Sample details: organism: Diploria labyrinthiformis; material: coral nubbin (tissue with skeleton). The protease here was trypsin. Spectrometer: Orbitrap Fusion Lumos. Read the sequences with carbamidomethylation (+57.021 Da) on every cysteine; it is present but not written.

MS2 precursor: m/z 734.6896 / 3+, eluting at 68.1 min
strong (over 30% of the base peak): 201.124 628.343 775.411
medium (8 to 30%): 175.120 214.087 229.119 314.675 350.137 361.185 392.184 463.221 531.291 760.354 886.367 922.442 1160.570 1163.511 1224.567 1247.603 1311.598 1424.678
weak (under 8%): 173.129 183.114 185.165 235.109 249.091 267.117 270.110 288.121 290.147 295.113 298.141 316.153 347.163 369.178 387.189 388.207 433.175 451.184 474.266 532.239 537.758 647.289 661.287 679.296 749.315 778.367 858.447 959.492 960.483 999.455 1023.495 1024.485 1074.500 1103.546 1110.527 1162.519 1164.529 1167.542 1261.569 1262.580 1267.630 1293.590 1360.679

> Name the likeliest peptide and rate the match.
DLYAN[Deamidated]TVLSGGSTM[Oxidation]FPGIADR 0.95

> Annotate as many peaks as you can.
{"y1": 175.120, "y2": 290.147, "y3": 361.185, "y4": 474.266, "y5": 531.291, "y6": 628.343, "y6++": 314.675, "y7": 775.411, "y7++": 388.207, "y8": 922.442, "y9": 1023.495, "y10": 1110.527, "y11": 1167.542, "y12": 1224.567, "y13": 1311.598, "y14": 1424.678, "b2": 229.119, "b3": 392.184, "b4": 463.221, "b6": 679.296, "b7": 778.367, "y8-CH4SO": 858.447, "y9-CH4SO": 959.492, "y11-CH4SO": 1103.546, "y12-CH4SO": 1160.570, "y13-CH4SO": 1247.603, "y13-H2O": 1293.590, "b6-H2O": 661.287, "b7-H2O": 760.354, "b9-H2O": 960.483, "b11-H2O": 1074.500, "b12-NH3": 1162.519, "b13-H2O": 1262.580, "a2": 201.124, "int YA": 235.109, "int TM[Oxidation]": 249.091, "int M[Oxidation]F-CO": 267.117, "int AN[Deamidated]T-H2O": 270.110, "int AN[Deamidated]T": 288.121, "int M[Oxidation]F": 295.113, "int N[Deamidated]TV-H2O": 298.141, "int N[Deamidated]TV": 316.153, "int YAN[Deamidated]": 350.137, "int AN[Deamidated]TV": 387.189, "int YAN[Deamidated]T": 451.184}

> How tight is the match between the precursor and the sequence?
We calculate m/z 734.6843, so the error is +7.2 ppm.

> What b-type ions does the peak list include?
b2, b3, b4, b6 and b7.

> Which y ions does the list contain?
y1, y2, y3, y4, y5, y6, y7, y8, y9, y10, y11, y12, y13 and y14.